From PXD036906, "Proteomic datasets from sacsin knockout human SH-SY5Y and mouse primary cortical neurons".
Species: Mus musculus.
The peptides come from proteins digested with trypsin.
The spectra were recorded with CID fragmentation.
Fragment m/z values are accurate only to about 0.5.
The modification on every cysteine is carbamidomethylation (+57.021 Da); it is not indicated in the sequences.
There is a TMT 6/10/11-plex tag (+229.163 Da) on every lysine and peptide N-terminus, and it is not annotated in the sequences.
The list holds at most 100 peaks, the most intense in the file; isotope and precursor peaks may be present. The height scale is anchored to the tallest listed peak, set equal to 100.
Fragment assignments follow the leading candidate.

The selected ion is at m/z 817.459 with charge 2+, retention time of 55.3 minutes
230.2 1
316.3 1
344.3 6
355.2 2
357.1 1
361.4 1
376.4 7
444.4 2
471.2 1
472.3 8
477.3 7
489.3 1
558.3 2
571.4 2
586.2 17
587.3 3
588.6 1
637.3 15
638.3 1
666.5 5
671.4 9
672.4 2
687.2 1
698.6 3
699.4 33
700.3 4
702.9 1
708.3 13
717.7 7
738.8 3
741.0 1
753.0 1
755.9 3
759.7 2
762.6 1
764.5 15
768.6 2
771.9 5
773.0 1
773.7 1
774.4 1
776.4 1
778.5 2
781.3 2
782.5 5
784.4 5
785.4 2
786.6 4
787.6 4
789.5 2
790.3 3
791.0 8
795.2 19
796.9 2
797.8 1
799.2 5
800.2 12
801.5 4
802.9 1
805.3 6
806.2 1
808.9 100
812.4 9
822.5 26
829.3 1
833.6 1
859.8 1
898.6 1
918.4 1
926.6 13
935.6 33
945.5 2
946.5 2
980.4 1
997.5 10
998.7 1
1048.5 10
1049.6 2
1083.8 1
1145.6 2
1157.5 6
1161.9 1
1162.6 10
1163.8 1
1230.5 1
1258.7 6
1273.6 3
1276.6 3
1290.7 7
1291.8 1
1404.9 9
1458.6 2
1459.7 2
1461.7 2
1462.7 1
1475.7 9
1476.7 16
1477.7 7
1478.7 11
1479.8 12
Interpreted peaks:
ion	m/z
y1 +K	376.4
y2 +T	477.3
y3 +C	637.3
y4 +A	708.3
y5 +N	822.5
y6 +I	935.6
y7 +I	1048.5
y8 +N	1162.6
y9 +Q	1290.7
b1 +N	344.3
b2 +Q	472.3
b3 +N	586.2
b4 +I	699.4
b5 +I	812.4
b6 +N	926.6
b7 +A	997.5
b8 +C	1157.5
b9 +T	1258.7
y5-NH3	805.3
y9-NH3	1273.6
a2	444.4
a3	558.3
a4	671.4
prec-H2O++	808.9
b3 isotope	587.3
y3 isotope	638.3
b4 isotope	700.3
y5-NH3 isotope	806.2
b7 isotope	998.7
y7 isotope	1049.6
y8 isotope	1163.8
y9 isotope	1291.8
Proposed peptide: NQNIINACTK
Conf.: 99%
Modified residues: only the fixed ones
Share of listed intensity explained: 61%
Backbone bonds with an ion: 9 of 9
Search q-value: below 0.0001
Protein match: Semaphorin-6A (Sema6a, O35464)
Protein positions: 780-789
Taxon: Mus musculus
Observed mass: 1632.903 Da